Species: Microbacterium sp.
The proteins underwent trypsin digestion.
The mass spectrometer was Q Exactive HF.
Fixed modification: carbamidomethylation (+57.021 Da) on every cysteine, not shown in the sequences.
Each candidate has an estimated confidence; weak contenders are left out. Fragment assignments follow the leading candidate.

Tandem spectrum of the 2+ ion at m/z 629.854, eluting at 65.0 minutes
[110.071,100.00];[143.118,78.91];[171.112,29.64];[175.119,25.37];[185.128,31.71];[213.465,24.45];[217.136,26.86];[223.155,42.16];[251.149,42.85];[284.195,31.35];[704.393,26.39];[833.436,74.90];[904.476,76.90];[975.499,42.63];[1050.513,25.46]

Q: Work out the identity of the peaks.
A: y_1 (175.12), y_6 (704.39), y_7 (833.44), y_8 (904.48), y_9 (975.50), b_2 (171.11), b_3 (284.20), a_2 (143.12), internal IA (185.13)

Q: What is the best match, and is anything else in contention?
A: AVIAAEIVETSR
Assignment confidence: 0.99